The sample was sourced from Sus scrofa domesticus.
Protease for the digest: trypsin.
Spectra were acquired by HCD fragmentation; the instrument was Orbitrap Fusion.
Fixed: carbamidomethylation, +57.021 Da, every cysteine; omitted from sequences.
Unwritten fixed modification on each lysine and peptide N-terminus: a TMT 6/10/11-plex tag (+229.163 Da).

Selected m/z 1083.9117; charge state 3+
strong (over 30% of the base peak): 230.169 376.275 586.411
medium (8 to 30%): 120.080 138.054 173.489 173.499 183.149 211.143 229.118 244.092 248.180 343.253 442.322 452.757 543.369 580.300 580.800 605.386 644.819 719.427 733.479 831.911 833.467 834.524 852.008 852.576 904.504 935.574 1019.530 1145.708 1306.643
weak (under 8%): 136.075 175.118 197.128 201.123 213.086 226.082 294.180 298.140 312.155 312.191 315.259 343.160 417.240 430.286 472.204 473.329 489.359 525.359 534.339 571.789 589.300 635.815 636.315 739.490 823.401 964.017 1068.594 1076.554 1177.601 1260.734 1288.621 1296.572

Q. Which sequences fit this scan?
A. IVYNNADGTEINEVEVDPITTFPLK (confidence 0.99)

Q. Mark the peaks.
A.
- 120.080: imm F
- 136.075: imm Y
- 183.149: internal-PI-CO
- 201.123: internal-EV-CO
- 211.143: internal-PI
- 213.086: internal-DP
- 226.082: internal-NE-H2O
- 229.118: internal-EV
- 230.169: whole tag
- 244.092: internal-NE
- 294.180: internal-PIT-H2O
- 312.155: internal-VDP
- 312.191: internal-PIT
- 315.259: a1
- 343.160: internal-NEV
- 343.253: b1
- 376.275: y1
- 442.322: b2
- 472.204: internal-NEVE
- 489.359: y2
- 586.411: y3
- 605.386: b3
- 719.427: b4
- 733.479: y4
- 833.467: b5
- 834.524: y5
- 904.504: b6
- 935.574: y6
- 1019.530: b7
- 1076.554: b8
- 1145.708: y8
- 1177.601: b9
- 1260.734: y9
- 1306.643: b10

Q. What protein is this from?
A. Collagen alpha-1(XIV) chain (A0A480LFD9), residues 586 to 610; the same sequence is also encoded elsewhere (other genes: 31).

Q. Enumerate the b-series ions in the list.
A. b1, b2, b3, b4, b5, b6, b7, b8, b9 and b10.

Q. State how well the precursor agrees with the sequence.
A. m/z (calc) = 1083.9147; error = -2.8 ppm.

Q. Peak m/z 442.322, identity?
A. The ion observed at m/z 442.322 is b2. It represents the first 2 residues (IV), charge 1+.